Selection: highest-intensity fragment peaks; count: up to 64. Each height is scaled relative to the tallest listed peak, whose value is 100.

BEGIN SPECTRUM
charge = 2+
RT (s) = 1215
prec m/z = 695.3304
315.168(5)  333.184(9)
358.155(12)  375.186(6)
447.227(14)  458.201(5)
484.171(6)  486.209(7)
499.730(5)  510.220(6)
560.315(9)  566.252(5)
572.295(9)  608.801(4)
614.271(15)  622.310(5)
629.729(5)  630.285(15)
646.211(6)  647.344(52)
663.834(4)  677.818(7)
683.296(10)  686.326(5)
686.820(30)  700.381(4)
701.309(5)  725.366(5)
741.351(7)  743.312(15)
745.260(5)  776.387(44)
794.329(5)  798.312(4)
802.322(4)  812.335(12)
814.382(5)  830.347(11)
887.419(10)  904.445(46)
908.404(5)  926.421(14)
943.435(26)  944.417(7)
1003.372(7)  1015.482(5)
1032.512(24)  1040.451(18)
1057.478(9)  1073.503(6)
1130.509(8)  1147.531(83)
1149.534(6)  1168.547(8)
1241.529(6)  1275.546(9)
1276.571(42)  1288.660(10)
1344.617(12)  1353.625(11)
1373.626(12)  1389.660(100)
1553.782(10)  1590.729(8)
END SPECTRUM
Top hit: IEDQQESLNKW 0.99
Modified residues: none; Mass error: -7.9 ppm; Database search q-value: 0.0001; From protein: Lupus La protein (SSB, P05455); Residues: 319-329; Protein's organism: Homo sapiens
Ion assignments: 1389.660: parent, 1147.531: y9, 647.344: y5, 904.445: y7, 776.387: y6, 1276.571: y10, 686.820: parent-NH3++, 943.435: b8, 1032.512: y8, 1040.451: b9-NH3, 630.285: y10-NH3++, 743.312: b6, 614.271: b5, 926.421: b8-NH3, 447.227: y3, 812.335: b7-H2O, 358.155: b3, 830.347: b7, 887.419: y7-NH3, 333.184: y2, 560.315: y4, 1057.478: b9, 1130.509: y9-NH3, 1168.547: b10-NH3, 486.209: b4, 686.326: parent-H2O++, 1015.482: y8-NH3, 315.168: y5-H2O++

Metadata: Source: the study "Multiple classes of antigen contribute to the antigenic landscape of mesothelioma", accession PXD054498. Taxon: Homo sapiens. Measurement was carried out with no protease digestion. Acquisition was done on Bruker Daltonics timsTOF series.